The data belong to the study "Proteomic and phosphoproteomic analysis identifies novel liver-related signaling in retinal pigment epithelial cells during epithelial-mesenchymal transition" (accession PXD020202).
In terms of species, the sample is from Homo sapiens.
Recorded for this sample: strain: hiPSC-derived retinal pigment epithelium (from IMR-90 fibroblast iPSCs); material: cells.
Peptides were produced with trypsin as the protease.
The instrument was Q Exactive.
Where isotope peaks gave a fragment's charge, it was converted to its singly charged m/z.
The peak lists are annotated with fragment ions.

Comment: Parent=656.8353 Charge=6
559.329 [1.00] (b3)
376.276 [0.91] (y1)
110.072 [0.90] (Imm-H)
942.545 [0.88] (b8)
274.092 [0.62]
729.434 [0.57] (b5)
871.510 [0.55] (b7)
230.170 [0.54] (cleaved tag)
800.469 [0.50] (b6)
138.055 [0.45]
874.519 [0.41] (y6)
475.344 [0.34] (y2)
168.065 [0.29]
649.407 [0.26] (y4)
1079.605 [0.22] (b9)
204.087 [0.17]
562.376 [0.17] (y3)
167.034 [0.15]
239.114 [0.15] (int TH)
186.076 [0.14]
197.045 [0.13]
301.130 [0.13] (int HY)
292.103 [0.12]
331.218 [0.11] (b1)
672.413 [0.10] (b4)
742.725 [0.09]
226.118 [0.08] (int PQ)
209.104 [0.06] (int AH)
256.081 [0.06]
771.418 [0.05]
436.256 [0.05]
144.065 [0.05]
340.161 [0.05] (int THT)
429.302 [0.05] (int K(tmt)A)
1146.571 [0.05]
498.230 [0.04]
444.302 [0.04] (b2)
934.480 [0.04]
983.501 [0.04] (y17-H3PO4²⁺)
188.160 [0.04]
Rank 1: (tmt)-TIDLGAAAHYTGDK(tmt)AS(ph)PDQNASTHTPQSSVK(tmt)
Reliability: 45%
Other contenders: (tmt)-TIDLGAAAHYTGDK(tmt)ASPDQNASTHT(ph)PQSSVK(tmt), 25%; (tmt)-TIDLGAAAHYT(ph)GDK(tmt)ASPDQNASTHTPQSSVK(tmt), 10%; (tmt)-TIDLGAAAHYTGDK(tmt)ASPDQNAS(ph)THTPQSSVK(tmt), 10%
Source protein: Clathrin interactor 1 (CLINT1, Q14677) | Location: 284-314